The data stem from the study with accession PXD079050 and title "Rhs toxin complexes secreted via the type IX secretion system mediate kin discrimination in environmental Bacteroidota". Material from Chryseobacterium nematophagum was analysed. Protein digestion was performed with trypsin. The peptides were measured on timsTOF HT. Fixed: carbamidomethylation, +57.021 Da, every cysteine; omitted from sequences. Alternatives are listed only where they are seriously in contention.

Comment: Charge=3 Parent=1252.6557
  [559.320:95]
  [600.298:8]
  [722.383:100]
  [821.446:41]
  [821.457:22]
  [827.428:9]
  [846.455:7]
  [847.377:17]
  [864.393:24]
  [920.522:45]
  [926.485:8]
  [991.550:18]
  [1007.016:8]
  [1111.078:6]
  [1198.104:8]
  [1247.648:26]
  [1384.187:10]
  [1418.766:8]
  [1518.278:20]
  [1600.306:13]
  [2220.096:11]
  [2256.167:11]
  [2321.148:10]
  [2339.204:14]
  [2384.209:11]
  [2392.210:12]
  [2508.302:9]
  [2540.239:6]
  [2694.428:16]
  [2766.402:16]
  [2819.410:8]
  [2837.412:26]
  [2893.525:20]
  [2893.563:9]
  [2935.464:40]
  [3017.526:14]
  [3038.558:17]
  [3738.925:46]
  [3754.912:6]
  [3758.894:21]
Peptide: YVELNSSAPVSILQEIYGTTATAQDIAVVYPSSLR
Chance of being right: 0.90
Not ruled out: none close
Mods: none; Formula: C168H267N41O56; Precursor error: +3.9 ppm; Explained intensity: 51%; Protein's organism: Chryseobacterium nematophagum; Precursor neutral mass: 3754.945 Da
Fragment assignments:
- 559.32: y5
- 722.38: y6
- 821.46: y7
- 846.46: y16^2
- 847.38: b8-NH3
- 920.52: y8
- 991.55: y9
- 1007.02: y19^2
- 1418.77: y13
- 2220.10: b21-NH3
- 2321.15: b22-NH3
- 2392.21: b23-NH3
- 2819.41: b27-NH3
- 2935.46: b28
- 3017.53: b29-NH3